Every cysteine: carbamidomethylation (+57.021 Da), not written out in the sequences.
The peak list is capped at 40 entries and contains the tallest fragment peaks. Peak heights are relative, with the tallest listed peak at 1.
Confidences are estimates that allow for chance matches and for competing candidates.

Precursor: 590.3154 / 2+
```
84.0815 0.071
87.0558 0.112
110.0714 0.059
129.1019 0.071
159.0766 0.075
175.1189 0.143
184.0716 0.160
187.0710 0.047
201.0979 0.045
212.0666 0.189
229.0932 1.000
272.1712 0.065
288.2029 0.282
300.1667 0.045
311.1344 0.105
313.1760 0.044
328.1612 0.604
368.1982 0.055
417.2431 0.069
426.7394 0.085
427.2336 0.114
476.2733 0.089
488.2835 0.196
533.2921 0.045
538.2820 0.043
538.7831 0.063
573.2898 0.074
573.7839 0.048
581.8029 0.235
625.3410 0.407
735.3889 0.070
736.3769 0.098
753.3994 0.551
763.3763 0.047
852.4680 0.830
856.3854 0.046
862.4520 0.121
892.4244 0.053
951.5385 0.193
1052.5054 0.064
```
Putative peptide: NNVVQHAELR
P(correct): 99%
Also possible: none
Mods: none | Theoretical neutral mass: 1178.6156 Da | Mass error: +0.5 ppm | Explained intensity: 86% | Backbone bonds with an ion: 9 of 9 | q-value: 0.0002 | Taxon: Frankia alni | Residues whose order the peaks leave open: none
Fragment annotation:
mz,ion
229.0932,b2+
852.4680,y7+
328.1612,b3+
753.3994,y6+
625.3410,y5+
288.2029,y2+
581.8029,prec-NH3++
488.2835,y4+
951.5385,y8+
212.0666,b2-NH3+
175.1189,y1+
427.2336,b4+
87.0558,a1+
311.1344,b3-NH3+
736.3769,y6-NH3+
476.2733,y8++
426.7394,y7++
735.3889,y6-H2O+
417.2431,y3+
110.0714,imm(H)
368.1982,y6-H2O++
892.4244,b8+
763.3763,b7+
201.0979,a2+
533.2921,y9++
300.1667,a3+
313.1760,y5++

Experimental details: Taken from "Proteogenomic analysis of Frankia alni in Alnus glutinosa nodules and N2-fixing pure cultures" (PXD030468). The sample under study is from Frankia alni. Sample details: strain: ACN14a. Proteins were cut into peptides with trypsin. Measurements were performed with Q Exactive HF as the instrument.